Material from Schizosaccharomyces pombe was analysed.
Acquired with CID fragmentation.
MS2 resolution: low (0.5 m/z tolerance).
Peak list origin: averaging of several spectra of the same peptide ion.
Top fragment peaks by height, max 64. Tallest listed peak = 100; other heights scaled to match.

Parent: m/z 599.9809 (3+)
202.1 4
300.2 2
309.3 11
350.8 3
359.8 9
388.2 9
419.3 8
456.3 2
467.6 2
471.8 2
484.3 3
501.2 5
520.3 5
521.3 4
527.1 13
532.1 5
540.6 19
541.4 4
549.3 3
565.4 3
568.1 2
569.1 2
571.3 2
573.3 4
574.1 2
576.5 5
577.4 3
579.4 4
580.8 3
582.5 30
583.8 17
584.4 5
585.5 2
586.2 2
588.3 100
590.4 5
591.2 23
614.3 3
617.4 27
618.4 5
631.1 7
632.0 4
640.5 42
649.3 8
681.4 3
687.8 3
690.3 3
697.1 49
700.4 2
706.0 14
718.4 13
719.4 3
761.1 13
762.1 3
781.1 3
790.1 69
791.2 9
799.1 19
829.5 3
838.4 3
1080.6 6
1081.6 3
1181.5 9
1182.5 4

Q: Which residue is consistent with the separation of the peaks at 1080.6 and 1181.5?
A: Here the gap is 100.9, a match for threonine (T) with its residue mass of 101.0.

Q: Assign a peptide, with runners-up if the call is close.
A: SNWILSHLETPTPFR [0.99]

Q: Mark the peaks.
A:
ion	m/z
b2	202.1
y5^2	309.3
y6^2	359.8
b3	388.2
y3	419.3
b4-17	484.3
b4	501.2
y4	520.3
y9-18^2 or b9^2	540.6
y9^2	549.3
b10-18^2	582.5
y10-18^2	583.8
b10^2	591.2
b5	614.3
y5	617.4
y5 isotope	618.4
y11^2	649.3
b12^2	690.3
y12-18^2	697.1
y6-18	700.4
y12^2	706.0
y6	718.4
y6 isotope	719.4
y13-18^2	790.1
y13^2	799.1
y7-18	829.5
b7	838.4
b9	1080.6
b9 isotope	1081.6
b10	1181.5
b10 isotope	1182.5

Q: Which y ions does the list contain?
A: y3, y4, y5, y6, y9, y11, y12 and y13.

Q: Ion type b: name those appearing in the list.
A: b2, b3, b4, b5, b7, b9, b10 and b12.